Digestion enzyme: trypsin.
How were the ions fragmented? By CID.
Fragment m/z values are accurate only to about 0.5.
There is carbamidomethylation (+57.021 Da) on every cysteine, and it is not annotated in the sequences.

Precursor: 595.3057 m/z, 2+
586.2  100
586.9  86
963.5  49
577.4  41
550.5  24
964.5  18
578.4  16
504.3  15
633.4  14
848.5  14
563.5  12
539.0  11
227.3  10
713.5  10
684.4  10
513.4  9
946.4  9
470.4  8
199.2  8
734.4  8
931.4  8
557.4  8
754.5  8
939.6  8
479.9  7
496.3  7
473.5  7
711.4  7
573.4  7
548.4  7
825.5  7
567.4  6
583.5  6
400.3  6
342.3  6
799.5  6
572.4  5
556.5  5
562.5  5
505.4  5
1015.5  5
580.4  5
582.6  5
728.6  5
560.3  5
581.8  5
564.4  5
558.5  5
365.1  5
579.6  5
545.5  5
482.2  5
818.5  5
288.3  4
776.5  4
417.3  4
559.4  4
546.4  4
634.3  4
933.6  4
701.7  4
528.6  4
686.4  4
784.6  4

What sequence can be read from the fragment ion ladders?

In neutral form, the 2+ precursor at m/z 595.3057 has a mass of 1188.597 Da.

y ions, from the C-terminus, starting at water plus a proton (19.018):
y? 417.3: +398.3 = an unresolved gap
y? 504.3: +87.0 = S
y? 633.4: +129.1 = E
y? 734.4: +101.0 = T
y? 848.5: +114.1 = N
y? 963.5: +115.0 = D
Last y ion to MH+: 226.1 = perhaps E + P, or L/I + L/I (order unknown)

We read the b series from the N-terminus, starting from a proton (1.007):
b2 227.3: +226.3 = perhaps E + P, or L/I + L/I (order unknown)
b3 342.3: +115.0 = D
b5 557.4: +215.1 = perhaps K/Q + S, or N + T (order unknown)
b6 686.4: +129.0 = E
b? 1015.5: +329.1 = an unresolved gap
From: last b ion; to: whole peptide (MH+ - H2O); difference: 156.1 = R

b 1015.5 plus y 417.3 differs from the neutral mass plus two protons by 242.2 = perhaps E + L/I, or K/Q + N (order unknown)

These singly charged ions give only part of the sequence: <226.3>DNTES<242.2>R.

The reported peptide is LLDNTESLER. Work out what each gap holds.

226.3 Da is LL, whose residues add up to 226.168.
242.2 Da is LE, whose residues add up to 242.127.
The whole peptide comes to 1188.599 Da, against 1188.597 measured.

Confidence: near certain, 99%
Assignments:
- 586.2: prec-H2O²⁺
- 963.5: y8
- 964.5: y8 isotope
- 504.3: y4
- 633.4: y5
- 848.5: y7
- 539.0: y9²⁺
- 227.3: b2
- 946.4: y8-NH3
- 199.2: a2
- 734.4: y6
- 557.4: b5
- 400.3: y3-NH3
- 342.3: b3
- 505.4: y4 isotope
- 1015.5: b9
- 417.3: y3
- 634.3: y5 isotope
- 686.4: b6